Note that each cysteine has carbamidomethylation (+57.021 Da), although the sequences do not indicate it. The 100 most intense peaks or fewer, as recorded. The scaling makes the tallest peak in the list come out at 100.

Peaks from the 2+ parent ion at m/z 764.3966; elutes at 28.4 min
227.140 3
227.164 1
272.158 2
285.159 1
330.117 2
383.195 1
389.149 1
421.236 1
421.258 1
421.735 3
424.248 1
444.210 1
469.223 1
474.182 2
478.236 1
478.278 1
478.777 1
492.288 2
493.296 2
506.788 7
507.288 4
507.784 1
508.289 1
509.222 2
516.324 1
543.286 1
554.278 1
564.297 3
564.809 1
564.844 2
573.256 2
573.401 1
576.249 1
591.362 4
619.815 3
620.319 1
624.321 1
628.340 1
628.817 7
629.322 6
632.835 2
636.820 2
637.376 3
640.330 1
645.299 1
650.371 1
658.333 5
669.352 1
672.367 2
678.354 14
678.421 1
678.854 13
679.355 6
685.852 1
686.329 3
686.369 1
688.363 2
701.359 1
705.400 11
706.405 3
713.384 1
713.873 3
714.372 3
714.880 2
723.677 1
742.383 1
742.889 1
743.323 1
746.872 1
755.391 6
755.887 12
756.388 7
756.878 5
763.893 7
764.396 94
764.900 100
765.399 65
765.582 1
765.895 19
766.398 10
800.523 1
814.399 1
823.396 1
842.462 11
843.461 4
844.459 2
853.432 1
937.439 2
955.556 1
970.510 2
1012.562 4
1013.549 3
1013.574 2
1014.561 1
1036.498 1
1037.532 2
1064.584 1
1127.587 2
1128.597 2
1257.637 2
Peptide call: TAVEN(+0.98)GLHNVAFVR 99%
Monoisotopic mass: 1526.7841 Da | Intensity explained: 82% | Backbone bonds with an ion: 11 of 13 | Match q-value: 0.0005 | Protein match: tRNA (guanine-N(7)-)-methyltransferase (trmB, A0ABY0L841) | Location: 116-129 | Precursor neutral mass: 1526.779 Da
Explained peaks: 272.158 b3, 383.195 b4-H2O, 421.258 y3, 421.735 y7++, 469.223 b9++, 478.278 y8++, 492.288 y4, 506.788 y9++, 507.288 y9++ 13C, 554.278 b11++, 564.297 y10++, 573.256 b6, 591.362 y5, 619.815 y11-H2O++, 620.319 y11-H2O++ 13C, 628.817 y11++, 629.322 y11++ 13C, 669.352 y12-H2O++, 678.354 y12++, 678.854 y12++ 13C, 679.355 y12++ 13C2, 686.329 b7, 705.400 y6, 706.405 y6 13C, 713.873 y13++, 714.372 y13++ 13C, 714.880 y13++ 13C2, 755.391 p-H2O++, 755.887 p-NH3++, 756.388 p-NH3++ 13C, 764.396 p++, 764.900 p++ 13C, 765.399 p++ 13C2, 765.895 p++ 13C3, 823.396 b8, 842.462 y7, 843.461 y7 13C, 844.459 y7 13C2, 937.439 b9, 955.556 y8, 1012.562 y9, 1013.574 y9 13C, 1036.498 b10, 1127.587 y10, 1128.597 y10 13C

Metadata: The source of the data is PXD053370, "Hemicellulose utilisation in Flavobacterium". Organism: Flavobacterium sp. F52. Experimental condition: strain: DSM2064 (UW101); material: whole cells; medium: minimal A medium with xyloglucan. Protease: trypsin. Instrument for these spectra: Orbitrap Fusion.